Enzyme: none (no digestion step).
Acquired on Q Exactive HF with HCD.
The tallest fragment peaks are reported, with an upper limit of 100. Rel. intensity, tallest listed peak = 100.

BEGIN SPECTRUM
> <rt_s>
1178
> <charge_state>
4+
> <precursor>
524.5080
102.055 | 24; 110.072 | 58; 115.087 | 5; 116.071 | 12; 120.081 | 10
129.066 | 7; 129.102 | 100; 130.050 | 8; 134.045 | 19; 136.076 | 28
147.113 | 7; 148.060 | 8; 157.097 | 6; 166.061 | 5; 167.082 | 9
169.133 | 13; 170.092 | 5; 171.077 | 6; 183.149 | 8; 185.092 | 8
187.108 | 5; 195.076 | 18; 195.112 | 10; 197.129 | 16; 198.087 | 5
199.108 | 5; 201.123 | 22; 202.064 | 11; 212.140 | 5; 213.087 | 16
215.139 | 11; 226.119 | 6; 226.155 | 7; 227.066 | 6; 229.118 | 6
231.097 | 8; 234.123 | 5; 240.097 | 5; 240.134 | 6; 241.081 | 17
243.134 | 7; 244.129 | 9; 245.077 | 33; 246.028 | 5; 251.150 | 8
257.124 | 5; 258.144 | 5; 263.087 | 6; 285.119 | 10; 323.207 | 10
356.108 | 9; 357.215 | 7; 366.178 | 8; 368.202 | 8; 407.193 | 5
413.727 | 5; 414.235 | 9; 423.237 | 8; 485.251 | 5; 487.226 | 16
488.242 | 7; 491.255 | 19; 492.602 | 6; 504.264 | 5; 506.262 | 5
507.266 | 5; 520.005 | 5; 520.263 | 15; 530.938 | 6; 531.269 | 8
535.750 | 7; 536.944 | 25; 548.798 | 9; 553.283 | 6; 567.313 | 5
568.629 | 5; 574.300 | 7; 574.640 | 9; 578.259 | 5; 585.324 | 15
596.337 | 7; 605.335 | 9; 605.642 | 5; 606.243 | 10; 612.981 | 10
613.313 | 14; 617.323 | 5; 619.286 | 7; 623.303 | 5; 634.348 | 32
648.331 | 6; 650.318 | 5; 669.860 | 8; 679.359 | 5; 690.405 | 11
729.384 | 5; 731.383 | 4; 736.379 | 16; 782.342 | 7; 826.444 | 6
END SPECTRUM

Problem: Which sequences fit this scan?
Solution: EEDIHPRNPPKYDKIED
Estimated probability: 0.99

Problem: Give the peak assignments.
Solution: a1 102.055, Imm-H 110.072, y1 134.045, Imm-Y 136.076, a2 231.097, b2-H2O 241.081, y2-H2O 245.077, y2 263.087, internal-PPK 323.207, b3-H2O 356.108, internal-DKI 357.215, internal-DIH 366.178, internal-PRN 368.202, internal-KYD 407.193, b8-H2O^2+ 487.226, y12^3+ 491.255, y4 504.264, precursor-H2O^4+ 520.005, b9-H2O^2+ 535.750, y13^3+ 536.944, y14^3+ 574.640, b5-H2O 606.243, y15^3+ 612.981, y15^3+ M+1 613.313, y5 619.286, b11-H2O^2+ 648.331, internal-PRNPPK 690.405, y12^2+ 736.379, y6 782.342

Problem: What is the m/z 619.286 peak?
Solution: What appears at m/z 619.286 is y5, namely the last 5 residues (DKIED), charge 1+.

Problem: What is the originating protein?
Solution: Fast skeletal muscle myosin heavy chain isoform 2 (G0YU49), residues 74 to 90; the same sequence is also encoded elsewhere (other genes: 3).

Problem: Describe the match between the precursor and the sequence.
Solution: The calculated m/z comes out at 524.5077, for an error of +0.5 ppm.

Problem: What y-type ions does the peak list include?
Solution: y1, y2, y4, y5, y6, y12, y13, y14 and y15.